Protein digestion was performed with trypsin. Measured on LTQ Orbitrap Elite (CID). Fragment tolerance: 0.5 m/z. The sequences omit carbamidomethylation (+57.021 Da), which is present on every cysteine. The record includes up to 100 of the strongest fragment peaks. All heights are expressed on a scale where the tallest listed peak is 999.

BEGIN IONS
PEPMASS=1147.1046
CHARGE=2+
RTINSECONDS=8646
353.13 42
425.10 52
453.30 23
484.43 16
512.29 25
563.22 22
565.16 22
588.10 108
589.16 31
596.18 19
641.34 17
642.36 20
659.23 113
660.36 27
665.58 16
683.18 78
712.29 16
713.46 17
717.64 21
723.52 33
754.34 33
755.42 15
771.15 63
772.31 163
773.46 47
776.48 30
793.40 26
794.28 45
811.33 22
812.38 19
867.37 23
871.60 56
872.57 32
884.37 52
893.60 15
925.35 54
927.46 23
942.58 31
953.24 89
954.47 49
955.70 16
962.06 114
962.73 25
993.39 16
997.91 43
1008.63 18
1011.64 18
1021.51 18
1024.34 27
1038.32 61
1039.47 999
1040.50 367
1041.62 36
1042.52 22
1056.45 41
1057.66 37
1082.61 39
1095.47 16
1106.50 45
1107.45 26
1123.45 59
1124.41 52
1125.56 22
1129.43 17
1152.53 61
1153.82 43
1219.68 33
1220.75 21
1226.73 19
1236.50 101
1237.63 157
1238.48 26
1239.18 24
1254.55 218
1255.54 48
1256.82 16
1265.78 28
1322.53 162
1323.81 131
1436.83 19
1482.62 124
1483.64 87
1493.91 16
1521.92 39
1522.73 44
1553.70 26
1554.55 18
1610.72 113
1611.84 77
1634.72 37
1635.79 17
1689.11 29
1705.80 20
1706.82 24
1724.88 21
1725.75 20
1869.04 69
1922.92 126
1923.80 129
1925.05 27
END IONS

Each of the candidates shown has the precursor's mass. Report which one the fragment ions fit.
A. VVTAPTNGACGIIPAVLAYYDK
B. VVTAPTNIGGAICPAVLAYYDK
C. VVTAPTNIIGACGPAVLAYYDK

Answer: A
Matched b and y ions stand at 24 for A, 18 for B and 19 for C.

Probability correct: 0.99
Assignments: y9 at 1039.47, y9+i at 1040.50, b13 at 1254.55, y6 at 772.31, y12 at 1322.53, b13-NH3 at 1237.63, y18+i at 1923.80, y18 at 1922.92, y13 at 1482.62, y18(2+) at 962.06, y5 at 659.23, y15 at 1610.72, y4 at 588.10, b13-H2O at 1236.50, b10-H2O or y18-H2O(2+) at 953.24, y13+i at 1483.64, b7 at 683.18, y15+i at 1611.84, b19 at 1869.04, y10 at 1152.53, b12-H2O at 1123.45, y8-NH3 at 925.35, y3 at 425.10, b13+i at 1255.54, y6+i at 773.46, b9-NH3 at 794.28, b4-H2O at 353.13, b17 at 1634.72, y6-H2O at 754.34, y4+i at 589.16, y5+i at 660.36, y14 at 1553.70, b9-H2O at 793.40, b13-NH3+i at 1238.48, y16-H2O at 1706.82, b9 at 811.33, y16 at 1724.88, b18 at 1705.80, y16+i at 1725.75, y14+i at 1554.55, b17+i at 1635.79, y6-H2O+i at 755.42